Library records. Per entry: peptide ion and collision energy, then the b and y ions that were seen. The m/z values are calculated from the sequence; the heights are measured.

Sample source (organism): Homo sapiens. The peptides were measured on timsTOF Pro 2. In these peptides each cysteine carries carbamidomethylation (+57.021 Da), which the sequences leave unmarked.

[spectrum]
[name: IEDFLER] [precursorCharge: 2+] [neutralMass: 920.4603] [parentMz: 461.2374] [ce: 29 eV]
243.134 = 6 <b(2)>, 304.162 = 7 <y(2)>, 358.161 = 7 <b(3)>,
417.246 = 17 <y(3)>, 505.229 = 6 <b(4)>, 564.314 = 53 <y(4)>,
618.313 = 5 <b(5)>, 679.341 = 100 <y(5)>, 808.384 = 100 <y(6)>

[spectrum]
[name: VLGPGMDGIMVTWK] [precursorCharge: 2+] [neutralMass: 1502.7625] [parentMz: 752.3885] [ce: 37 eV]
213.160 = 79 <b(2)>, 333.192 = 95 <y(2)>, 434.240 = 15 <y(3)>,
533.308 = 61 <y(4)>, 555.296 = 55 <b(6)>, 664.349 = 88 <y(5)>,
670.323 = 100 <b(7)>, 834.454 = 70 <y(7)>, 949.481 = 66 <y(8)>,
1070.537 = 51 <b(11)>, 1080.522 = 38 <y(9)>, 1137.543 = 41 <y(10)>,
1291.617 = 36 <y(12)>

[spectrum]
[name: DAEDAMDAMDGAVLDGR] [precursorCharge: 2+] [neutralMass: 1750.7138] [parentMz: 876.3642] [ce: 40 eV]
316.114 = 75 <b(3)>, 347.167 = 58 <y(3)>, 431.141 = 59 <b(4)>,
460.251 = 40 <y(4)>, 502.178 = 59 <b(5)>, 559.320 = 23 <y(5)>,
630.357 = 57 <y(6)>, 633.218 = 13 <b(6)>, 687.378 = 65 <y(7)>,
748.245 = 30 <b(7)>, 802.405 = 28 <y(8)>, 819.283 = 39 <b(8)>,
933.446 = 100 <y(9)>, 950.323 = 60 <b(9)>, 1004.483 = 22 <y(10)>,
1119.510 = 64 <y(11)>, 1250.550 = 35 <y(12)>

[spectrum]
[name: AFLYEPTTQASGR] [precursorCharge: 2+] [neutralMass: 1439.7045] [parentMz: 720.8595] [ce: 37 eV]
219.113 = 19 <b(2)>, 332.197 = 33 <b(3)>, 495.260 = 29 <b(4)>,
518.268 = 9 <y(5)>, 619.316 = 15 <y(6)>, 624.303 = 43 <b(5)>,
720.363 = 33 <y(7)>, 721.356 = 22 <b(6)>, 817.416 = 100 <y(8)>,
946.459 = 85 <y(9)>, 1109.522 = 31 <y(10)>, 1222.606 = 22 <y(11)>

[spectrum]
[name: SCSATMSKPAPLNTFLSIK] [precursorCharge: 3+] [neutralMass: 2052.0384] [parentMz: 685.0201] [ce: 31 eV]
248.070 = 63 <b(2)>, 347.229 = 55 <y(3)>, 406.139 = 44 <b(4)>,
460.313 = 48 <y(4)>, 511.226 = 81 <b(10)++>, 516.808 = 60 <y(9)++>,
600.853 = 63 <y(11)++>, 607.381 = 13 <y(5)>, 638.227 = 43 <b(6)>,
664.900 = 78 <y(12)++>, 708.417 = 39 <y(13)++>, 708.429 = 100 <y(6)>,
773.937 = 73 <y(14)++>, 822.472 = 36 <y(7)>, 824.461 = 53 <y(15)++>,
853.354 = 57 <b(8)>, 859.979 = 43 <y(16)++>, 897.432 = 58 <b(17)++>,
903.495 = 44 <y(17)++>, 1021.444 = 39 <b(10)>, 1032.609 = 4 <y(9)>,
1200.699 = 25 <y(11)>

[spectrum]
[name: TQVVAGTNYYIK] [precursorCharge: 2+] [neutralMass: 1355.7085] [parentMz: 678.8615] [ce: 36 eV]
230.114 = 70 <b(2)>, 260.197 = 98 <y(2)>, 329.182 = 100 <b(3)>,
423.260 = 65 <y(3)>, 428.250 = 74 <b(4)>, 499.287 = 84 <b(5)>,
586.324 = 60 <y(4)>, 700.366 = 65 <y(5)>, 801.414 = 42 <y(6)>,
858.436 = 57 <y(7)>, 929.473 = 54 <y(8)>, 1028.541 = 89 <y(9)>,
1097.526 = 63 <b(10)>, 1127.609 = 61 <y(10)>

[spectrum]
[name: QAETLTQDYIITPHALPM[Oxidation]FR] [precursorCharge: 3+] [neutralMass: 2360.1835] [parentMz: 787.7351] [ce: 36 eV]
329.146 = 56 <b(3)>, 444.231 = 86 <y(7)++>, 543.277 = 67 <b(5)>,
543.282 = 64 <y(9)++>, 566.276 = 53 <y(4)>, 656.366 = 60 <y(11)++>,
679.360 = 56 <y(5)>, 737.897 = 100 <y(12)++>, 859.440 = 32 <y(14)++>,
909.964 = 85 <y(15)++>, 966.506 = 55 <y(16)++>, 984.508 = 50 <y(8)>,
1017.030 = 68 <y(17)++>, 1081.551 = 54 <y(18)++>, 1085.556 = 53 <y(9)>,
1094.043 = 45 <b(19)++>

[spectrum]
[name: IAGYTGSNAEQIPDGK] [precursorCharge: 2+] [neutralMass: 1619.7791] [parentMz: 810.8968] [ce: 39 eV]
319.161 = 50 <y(3)>, 405.213 = 42 <b(4)>, 416.214 = 100 <y(4)>,
506.261 = 43 <b(5)>, 529.298 = 66 <y(5)>, 657.357 = 16 <y(6)>,
764.357 = 50 <b(8)>, 786.399 = 26 <y(7)>, 835.394 = 21 <b(9)>,
964.437 = 51 <b(10)>, 971.479 = 20 <y(9)>, 1058.511 = 27 <y(10)>,
1092.496 = 45 <b(11)>, 1115.533 = 39 <y(11)>, 1205.580 = 34 <b(12)>,
1216.580 = 41 <y(12)>

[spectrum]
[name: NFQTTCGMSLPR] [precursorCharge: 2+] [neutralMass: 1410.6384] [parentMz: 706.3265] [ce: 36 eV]
262.119 = 44 <b(2)>, 272.172 = 86 <y(2)>, 385.256 = 45 <y(3)>,
390.177 = 26 <b(3)>, 472.288 = 47 <y(4)>, 491.225 = 73 <b(4)>,
592.273 = 67 <b(5)>, 660.350 = 42 <y(6)>, 820.380 = 51 <y(7)>,
921.428 = 54 <y(8)>, 1022.476 = 100 <y(9)>, 1027.397 = 21 <b(9)>,
1150.534 = 43 <y(10)>, 1297.603 = 37 <y(11)>

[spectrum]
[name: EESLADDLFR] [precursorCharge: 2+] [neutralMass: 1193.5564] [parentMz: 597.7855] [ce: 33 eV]
259.092 = 17 <b(2)>, 322.187 = 18 <y(2)>, 346.124 = 27 <b(3)>,
435.271 = 26 <y(3)>, 459.209 = 20 <b(4)>, 530.246 = 22 <b(5)>,
550.298 = 45 <y(4)>, 665.325 = 59 <y(5)>, 736.362 = 100 <y(6)>,
849.446 = 40 <y(7)>, 936.479 = 15 <y(8)>, 1065.521 = 18 <y(9)>

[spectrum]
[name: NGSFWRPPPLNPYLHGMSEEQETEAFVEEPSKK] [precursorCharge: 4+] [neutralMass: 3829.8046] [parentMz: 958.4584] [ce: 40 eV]
362.240 = 39 <y(3)>, 423.206 = 17 <b(7)++>, 459.293 = 100 <y(4)>,
482.261 = 59 <y(8)++>, 588.335 = 42 <y(5)>, 717.378 = 30 <y(6)>,
748.353 = 49 <b(6)>, 816.446 = 39 <y(7)>, 963.515 = 41 <y(8)>,
1034.552 = 37 <y(9)>, 1096.494 = 66 <y(19)++>, 1153.036 = 35 <y(20)++>,
1155.542 = 37 <b(20)++>, 1163.594 = 37 <y(10)>, 1219.571 = 36 <b(21)++>,
1266.638 = 27 <b(11)>, 1283.094 = 29 <y(22)++>, 1284.092 = 52 <b(22)++>,
1334.616 = 35 <b(23)++>

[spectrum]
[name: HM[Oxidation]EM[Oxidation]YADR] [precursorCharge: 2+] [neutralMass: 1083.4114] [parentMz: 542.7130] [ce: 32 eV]
414.144 = 57 <b(3)>, 524.246 = 42 <y(4)>, 561.180 = 58 <b(4)>,
671.282 = 100 <y(5)>, 795.280 = 33 <b(6)>, 800.324 = 57 <y(6)>,
947.360 = 30 <y(7)>